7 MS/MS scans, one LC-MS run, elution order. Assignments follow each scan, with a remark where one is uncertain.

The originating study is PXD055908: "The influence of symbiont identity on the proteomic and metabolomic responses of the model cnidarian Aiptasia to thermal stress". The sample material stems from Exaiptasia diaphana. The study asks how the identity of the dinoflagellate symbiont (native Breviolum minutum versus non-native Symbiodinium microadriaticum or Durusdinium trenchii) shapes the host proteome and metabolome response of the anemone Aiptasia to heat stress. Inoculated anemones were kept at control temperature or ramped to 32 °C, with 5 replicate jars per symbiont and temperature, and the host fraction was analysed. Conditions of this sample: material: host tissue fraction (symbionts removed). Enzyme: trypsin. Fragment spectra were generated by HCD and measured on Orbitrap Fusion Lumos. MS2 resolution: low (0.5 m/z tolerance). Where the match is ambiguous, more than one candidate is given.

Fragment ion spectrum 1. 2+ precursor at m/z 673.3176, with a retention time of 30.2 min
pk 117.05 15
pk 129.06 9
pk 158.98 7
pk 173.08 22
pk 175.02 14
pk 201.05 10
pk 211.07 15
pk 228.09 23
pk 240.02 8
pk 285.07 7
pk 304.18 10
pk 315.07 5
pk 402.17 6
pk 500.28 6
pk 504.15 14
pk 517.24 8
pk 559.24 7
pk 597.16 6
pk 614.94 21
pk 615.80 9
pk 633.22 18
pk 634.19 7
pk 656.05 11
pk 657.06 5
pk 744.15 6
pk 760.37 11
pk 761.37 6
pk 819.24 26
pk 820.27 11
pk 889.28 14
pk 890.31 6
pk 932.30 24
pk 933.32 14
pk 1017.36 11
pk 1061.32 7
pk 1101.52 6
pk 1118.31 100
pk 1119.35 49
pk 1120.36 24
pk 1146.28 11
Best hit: VQGELE[+57.0215]EAEER
Confidence in the match: more likely than not, 70%
Interpreted peaks: y1 (175.02), b2-NH3 (211.07), b2 (228.09), b3 (285.07), y2 (304.18), y4 (504.15), y10-H2O²⁺ (614.94), y5 (633.22), y5 iso1 (634.19), y6 (819.24), y6 iso1 (820.27), y7 (932.30), y7 iso1 (933.32), y8 (1061.32), y9-NH3 (1101.52), y9 (1118.31), y9 iso1 (1119.35)

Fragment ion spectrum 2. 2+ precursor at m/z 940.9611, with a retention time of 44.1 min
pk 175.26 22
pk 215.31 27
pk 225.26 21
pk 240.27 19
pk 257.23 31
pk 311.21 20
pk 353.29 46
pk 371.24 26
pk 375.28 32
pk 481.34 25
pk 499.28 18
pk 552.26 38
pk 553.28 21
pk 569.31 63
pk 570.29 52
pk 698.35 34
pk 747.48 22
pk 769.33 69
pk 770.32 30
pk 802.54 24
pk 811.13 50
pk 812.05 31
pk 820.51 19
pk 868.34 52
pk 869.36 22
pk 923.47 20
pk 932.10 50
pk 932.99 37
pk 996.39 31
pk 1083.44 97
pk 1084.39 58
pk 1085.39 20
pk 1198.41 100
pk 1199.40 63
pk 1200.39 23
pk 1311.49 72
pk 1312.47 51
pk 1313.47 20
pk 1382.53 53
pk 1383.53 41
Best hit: ELQQALDSQVAEH[+57.0215]AER
Confidence in the match: highly likely, 85%
Error: +2.8 ppm; Intensity explained: 63%; Bonds covered: 12 of 15; Protein match: Uncharacterized protein (A0A913WWE5)
Interpreted peaks: y1 (175.26), a2 (215.31), b2-H2O (225.26), b3 (371.24), y3 (375.28), b4-H2O (481.34), b4 (499.28), y4 (569.31), y5 (698.35), y6 (769.33), y7 (868.34), y7 iso1 (869.36), precursor-H2O²⁺ (932.10), y8 (996.39), y9 (1083.44), y9 iso1 (1084.39), y10 (1198.41), y10 iso1 (1199.40), y11 (1311.49), y12 (1382.53), y12 iso1 (1383.53)

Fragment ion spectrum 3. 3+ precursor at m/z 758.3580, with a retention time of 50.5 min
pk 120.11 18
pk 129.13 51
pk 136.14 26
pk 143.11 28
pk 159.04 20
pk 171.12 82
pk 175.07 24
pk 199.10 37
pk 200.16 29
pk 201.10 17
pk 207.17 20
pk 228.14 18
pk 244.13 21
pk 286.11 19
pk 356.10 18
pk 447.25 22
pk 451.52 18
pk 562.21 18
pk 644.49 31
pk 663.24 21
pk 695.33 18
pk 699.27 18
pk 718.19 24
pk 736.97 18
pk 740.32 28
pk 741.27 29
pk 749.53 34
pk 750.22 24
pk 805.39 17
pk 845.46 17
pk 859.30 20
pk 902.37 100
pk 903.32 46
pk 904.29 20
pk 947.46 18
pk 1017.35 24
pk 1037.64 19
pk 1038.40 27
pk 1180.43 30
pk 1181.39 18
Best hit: VVSFSDSNGTVYDPSGVDKD[+57.0215]K
Confidence in the match: less likely, 25%
Runners-up: VVSFSDSNGTVYDPSGVDK[+57.0215]DK, less likely, 10%; VVSFSDSNGTVYDPSGVD[+57.0215]KDK, less likely, 5%
Too few site-determining ions to place the modification firmly.
Interpreted peaks for the first candidate: imm F (120.11), y1-H2O (129.13), a2 (171.12), b2 (199.10), b3 (286.11), y3 (447.25), y4 (562.21), y18³⁺ (663.24), y6 (718.19), y7 (805.39), y8 (902.37), y8 iso1 (903.32), y9 (1017.35), y19²⁺ (1038.40), y10 (1180.43), y10 iso1 (1181.39)

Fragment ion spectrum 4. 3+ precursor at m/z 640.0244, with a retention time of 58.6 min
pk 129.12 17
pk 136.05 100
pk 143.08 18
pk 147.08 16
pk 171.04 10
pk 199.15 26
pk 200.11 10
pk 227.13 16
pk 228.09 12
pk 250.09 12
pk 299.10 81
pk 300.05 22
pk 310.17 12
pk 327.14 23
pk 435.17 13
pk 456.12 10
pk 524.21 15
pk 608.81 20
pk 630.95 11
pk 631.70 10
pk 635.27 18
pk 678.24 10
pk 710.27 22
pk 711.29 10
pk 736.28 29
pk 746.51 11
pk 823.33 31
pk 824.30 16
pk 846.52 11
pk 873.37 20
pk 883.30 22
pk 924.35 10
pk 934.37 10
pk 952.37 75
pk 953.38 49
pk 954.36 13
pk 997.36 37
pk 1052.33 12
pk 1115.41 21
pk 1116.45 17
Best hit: ILLSPLKE[+57.0215]PDPDAEPVK
Confidence in the match: less likely, 5%
Runners-up: ILLSPLKEPD[+57.0215]PDAEPVK, less likely, 5%; ILLSPLKEPDPDAE[+57.0215]PVK, less likely, 5%; ILLSPLKEPDPD[+57.0215]AEPVK, less likely, 5%
Too few site-determining ions to place the modification firmly.
Interpreted peaks for the first candidate: y1-H2O (129.12), y1 (147.08), a2 (199.15), b2 (227.13), b5 (524.21), b11²⁺ (630.95), y13²⁺ (746.51), y15²⁺ (846.52)

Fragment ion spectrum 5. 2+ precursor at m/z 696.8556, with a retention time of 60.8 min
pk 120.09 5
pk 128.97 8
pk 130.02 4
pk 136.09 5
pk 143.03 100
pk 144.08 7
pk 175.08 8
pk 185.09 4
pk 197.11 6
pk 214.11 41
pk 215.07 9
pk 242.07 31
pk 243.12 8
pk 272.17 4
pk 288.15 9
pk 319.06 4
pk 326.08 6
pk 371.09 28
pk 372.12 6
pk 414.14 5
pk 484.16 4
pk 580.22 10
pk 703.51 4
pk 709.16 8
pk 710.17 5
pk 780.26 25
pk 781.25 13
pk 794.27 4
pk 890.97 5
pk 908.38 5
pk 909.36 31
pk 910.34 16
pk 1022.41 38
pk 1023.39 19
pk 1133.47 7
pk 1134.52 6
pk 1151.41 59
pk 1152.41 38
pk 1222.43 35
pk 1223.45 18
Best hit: [+57.0215]-IAELEAEYEIR
Confidence in the match: more likely than not, 70%
Interpreted peaks: imm Y (136.09), a1 (143.03), y1 (175.08), a2 (214.11), b2 (242.07), y2 (288.15), b3 (371.09), b3 iso1 (372.12), b4 (484.16), y4 (580.22), y5 (709.16), y6 (780.26), y6 iso1 (781.25), y7 (909.36), y7 iso1 (910.34), y8 (1022.41), y8 iso1 (1023.39), y9-H2O (1133.47), y9 (1151.41), y9 iso1 (1152.41), y10 (1222.43), y10 iso1 (1223.45)

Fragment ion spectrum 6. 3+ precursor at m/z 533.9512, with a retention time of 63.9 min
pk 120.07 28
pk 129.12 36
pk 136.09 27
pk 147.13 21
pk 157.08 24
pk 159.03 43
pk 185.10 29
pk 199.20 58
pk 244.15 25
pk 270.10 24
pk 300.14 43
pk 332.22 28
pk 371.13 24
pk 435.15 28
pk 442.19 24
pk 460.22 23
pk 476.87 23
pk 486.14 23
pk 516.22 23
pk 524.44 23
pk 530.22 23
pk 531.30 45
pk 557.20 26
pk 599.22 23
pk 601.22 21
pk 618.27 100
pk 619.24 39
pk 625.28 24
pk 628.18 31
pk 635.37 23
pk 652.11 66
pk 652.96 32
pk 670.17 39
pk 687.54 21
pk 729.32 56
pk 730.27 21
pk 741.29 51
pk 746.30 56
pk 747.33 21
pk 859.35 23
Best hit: unidentified

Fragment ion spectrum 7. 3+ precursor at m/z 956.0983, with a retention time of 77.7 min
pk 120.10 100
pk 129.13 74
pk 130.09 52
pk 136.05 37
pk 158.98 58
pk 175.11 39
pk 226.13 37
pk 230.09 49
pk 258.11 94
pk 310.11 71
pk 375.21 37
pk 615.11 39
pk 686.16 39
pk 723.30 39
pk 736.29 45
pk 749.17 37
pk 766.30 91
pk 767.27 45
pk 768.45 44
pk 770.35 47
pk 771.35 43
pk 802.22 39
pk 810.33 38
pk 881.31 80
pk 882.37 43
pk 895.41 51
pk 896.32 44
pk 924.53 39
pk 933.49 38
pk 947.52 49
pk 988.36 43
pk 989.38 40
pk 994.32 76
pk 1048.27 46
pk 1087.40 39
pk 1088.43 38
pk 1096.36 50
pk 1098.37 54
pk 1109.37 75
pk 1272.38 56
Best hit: unassigned